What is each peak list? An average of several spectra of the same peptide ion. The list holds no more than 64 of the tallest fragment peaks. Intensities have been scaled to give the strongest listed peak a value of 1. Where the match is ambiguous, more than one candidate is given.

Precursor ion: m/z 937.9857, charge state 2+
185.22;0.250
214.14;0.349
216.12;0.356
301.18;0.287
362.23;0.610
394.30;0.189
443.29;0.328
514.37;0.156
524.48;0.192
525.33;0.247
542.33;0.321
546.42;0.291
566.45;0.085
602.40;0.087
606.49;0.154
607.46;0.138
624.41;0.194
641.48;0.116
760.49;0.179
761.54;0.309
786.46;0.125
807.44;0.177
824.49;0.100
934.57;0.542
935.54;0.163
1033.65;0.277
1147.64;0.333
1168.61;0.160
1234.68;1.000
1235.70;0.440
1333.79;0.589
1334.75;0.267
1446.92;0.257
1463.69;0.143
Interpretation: VNSQLVSNVC[Carbamidomethyl]LDAISAGK
Confidence in the match: confident, 99%
Not ruled out: none close
Modifications: carbamidomethylation on C10; Chemical formula: C78H135N23O28S; Bonds covered: 10 of 17; Residues the ladder does not order: V1-N2, C10-D12, A13-I14, S15-K18
Identified fragments:
* 214.14 = b2
* 301.18 = b3
* 362.23 = y4
* 514.37 = a5
* 524.48 = b5-18
* 525.33 = b5-17
* 542.33 = b5
* 546.42 = y6
* 624.41 = b6-17
* 641.48 = b6
* 824.49 = b8-18
* 934.57 = y9
* 935.54 = y9+i
* 1033.65 = y10
* 1147.64 = y11
* 1234.68 = y12
* 1235.70 = y12+i
* 1333.79 = y13
* 1334.75 = y13+i
* 1446.92 = y14

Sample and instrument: Taxon: Zea mays. Which fragmentation method? HCD. Fragment m/z values are accurate only to about 0.5.